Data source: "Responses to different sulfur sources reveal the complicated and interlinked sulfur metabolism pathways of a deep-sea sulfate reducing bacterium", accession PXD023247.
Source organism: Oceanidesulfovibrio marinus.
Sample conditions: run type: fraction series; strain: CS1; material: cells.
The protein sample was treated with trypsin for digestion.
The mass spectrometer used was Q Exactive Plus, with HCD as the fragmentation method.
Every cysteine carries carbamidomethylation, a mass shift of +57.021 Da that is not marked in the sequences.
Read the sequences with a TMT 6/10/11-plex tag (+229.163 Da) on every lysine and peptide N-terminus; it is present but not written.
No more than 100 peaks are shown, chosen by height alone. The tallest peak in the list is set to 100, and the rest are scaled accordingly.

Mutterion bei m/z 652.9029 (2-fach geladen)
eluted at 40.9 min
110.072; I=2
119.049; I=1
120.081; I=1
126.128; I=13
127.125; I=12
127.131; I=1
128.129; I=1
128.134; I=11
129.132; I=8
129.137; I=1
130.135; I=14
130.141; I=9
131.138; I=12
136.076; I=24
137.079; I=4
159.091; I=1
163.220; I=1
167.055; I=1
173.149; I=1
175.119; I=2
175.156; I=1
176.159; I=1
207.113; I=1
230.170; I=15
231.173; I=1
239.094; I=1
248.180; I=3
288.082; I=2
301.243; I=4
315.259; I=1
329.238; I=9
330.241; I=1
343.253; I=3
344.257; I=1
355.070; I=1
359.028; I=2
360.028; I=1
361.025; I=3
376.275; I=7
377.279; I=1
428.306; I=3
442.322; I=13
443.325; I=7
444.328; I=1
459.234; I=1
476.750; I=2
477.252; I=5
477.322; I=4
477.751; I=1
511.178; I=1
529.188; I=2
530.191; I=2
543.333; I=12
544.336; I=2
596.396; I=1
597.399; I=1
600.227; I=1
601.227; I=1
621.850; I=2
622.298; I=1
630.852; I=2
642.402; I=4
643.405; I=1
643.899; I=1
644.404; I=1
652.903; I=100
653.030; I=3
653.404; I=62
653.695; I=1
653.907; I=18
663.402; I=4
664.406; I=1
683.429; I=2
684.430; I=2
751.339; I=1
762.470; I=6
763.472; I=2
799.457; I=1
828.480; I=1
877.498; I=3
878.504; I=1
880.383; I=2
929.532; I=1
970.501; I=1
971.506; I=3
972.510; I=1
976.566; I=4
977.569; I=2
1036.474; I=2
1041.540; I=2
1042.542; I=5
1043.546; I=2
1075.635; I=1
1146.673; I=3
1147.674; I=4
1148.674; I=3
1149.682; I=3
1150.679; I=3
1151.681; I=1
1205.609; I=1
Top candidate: VVDVWTK
Probability: 99%
Error: +0.5 ppm
Backbone bonds with an ion: 6 of 6
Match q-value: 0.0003
Peaks accounted for: 126.128 reporter, 127.125 reporter, 127.131 reporter, 128.129 reporter, 128.134 reporter, 129.132 reporter, 129.137 reporter, 130.135 reporter, 130.141 reporter, 131.138 reporter, 159.091 imm. W, 230.170 intact tag, 231.173 intact tag isotope, 301.243 a1, 329.238 b1, 330.241 b1 isotope, 376.275 y1, 377.279 y1 isotope, 428.306 b2, 477.322 y2, 543.333 b3, 544.336 b3 isotope, 642.402 b4, 643.405 b4 isotope, 643.899 precursor-H2O²⁺, 644.404 precursor-H2O²⁺ isotope, 652.903 precursor²⁺, 653.404 precursor²⁺ isotope, 653.907 precursor²⁺ 2nd isotope, 663.402 y3, 664.406 y3 isotope, 762.470 y4, 763.472 y4 isotope, 828.480 b5, 877.498 y5, 878.504 y5 isotope, 929.532 b6, 976.566 y6, 977.569 y6 isotope